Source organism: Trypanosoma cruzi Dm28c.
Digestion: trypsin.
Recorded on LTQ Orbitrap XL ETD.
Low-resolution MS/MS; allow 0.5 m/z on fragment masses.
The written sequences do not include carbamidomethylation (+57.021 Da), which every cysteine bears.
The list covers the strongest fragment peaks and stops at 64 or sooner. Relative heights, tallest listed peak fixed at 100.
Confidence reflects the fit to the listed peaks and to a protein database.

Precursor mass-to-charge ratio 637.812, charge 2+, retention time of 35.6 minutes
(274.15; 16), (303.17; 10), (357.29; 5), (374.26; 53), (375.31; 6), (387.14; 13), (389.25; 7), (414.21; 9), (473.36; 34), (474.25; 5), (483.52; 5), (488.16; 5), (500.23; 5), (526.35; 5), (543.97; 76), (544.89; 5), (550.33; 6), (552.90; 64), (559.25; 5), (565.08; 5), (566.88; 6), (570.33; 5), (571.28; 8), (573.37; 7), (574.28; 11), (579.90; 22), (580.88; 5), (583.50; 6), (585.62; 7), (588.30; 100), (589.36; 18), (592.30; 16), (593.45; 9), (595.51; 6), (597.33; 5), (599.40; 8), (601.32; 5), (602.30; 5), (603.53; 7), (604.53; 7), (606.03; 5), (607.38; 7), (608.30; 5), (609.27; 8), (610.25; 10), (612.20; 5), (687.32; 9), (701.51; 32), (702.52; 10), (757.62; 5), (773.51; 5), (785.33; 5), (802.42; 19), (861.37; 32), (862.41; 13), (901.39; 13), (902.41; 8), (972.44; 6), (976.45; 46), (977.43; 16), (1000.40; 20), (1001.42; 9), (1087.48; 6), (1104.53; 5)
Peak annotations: y2 +QR at 303.17, y3 +A at 374.26, y4 +V at 473.36, y5 +D at 588.30, y6 +L at 701.51, y7 +C at 861.37, y8 +D at 976.45, y9 +Q at 1104.53, y9++ at 552.90, b4 at 414.21, b5 +C at 574.28, b6 +L at 687.32, b7 +D at 802.42, b8 +V at 901.39, b9 +A at 972.44, y3-NH3 at 357.29, y5-H2O at 570.33, y5-NH3 at 571.28, y9-NH3 at 1087.48, y9-H2O++ at 543.97, b7-NH3 at 785.33, y3 M+1 at 375.31, y4 M+1 at 474.25, y5 M+1 at 589.36, y6 M+1 at 702.52, y7 M+1 at 862.41, b8 M+1 at 902.41, y8 M+1 at 977.43
Assignment: VAQDCLDVAQR
Reliability: 99%
Other contenders: n/a
PTMs: only the fixed ones
Molecular formula: C51H87N17O19S
Theoretical neutral mass: 1273.6085 Da
Backbone bonds with an ion: 8 of 10
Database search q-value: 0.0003
Species: Trypanosoma cruzi